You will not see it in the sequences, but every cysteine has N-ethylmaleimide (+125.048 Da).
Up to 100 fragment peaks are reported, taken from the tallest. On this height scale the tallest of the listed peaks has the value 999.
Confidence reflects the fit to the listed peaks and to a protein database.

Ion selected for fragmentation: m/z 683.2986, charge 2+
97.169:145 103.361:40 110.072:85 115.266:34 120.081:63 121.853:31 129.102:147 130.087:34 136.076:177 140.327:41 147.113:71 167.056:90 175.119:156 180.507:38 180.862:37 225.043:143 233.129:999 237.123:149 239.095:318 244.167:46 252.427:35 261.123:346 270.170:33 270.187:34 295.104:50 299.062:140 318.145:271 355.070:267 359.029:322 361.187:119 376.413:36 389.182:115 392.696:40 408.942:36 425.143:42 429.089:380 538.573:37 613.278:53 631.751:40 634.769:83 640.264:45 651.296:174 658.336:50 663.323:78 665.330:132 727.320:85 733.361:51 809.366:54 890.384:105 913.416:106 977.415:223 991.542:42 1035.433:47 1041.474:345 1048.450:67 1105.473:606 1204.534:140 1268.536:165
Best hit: PYGASYNM[Oxidation]QYR [secure]
Modifications: oxidation on M8; Mass error: +0.5 ppm; Bonds covered: 8 of 10; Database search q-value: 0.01; Precursor neutral mass: 1364.583 Da
What each peak is: 175.119 y1, 613.278 y4, 727.320 y5, 890.384 y6, 977.415 y7, 1048.450 y8, 1105.473 y9, 1268.536 y10, 634.769 y10^2+, 261.123 b2, 318.145 b3, 389.182 b4, 663.323 y5-CH4SO, 913.416 y7-CH4SO, 1041.474 y9-CH4SO, 1204.534 y10-CH4SO, 233.129 a2, 361.187 a4, 651.296 precursor-CH4SO^2+, 136.076 Imm-Y

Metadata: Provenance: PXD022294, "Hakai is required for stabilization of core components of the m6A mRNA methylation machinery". In terms of species, the sample is from Drosophila melanogaster. Experimental condition: strain: S2R+; material: cells; genotype: control knockdown (lacZ dsRNA). The peptides result from digestion with trypsin. Which instrument and fragmentation? Q Exactive Plus and HCD.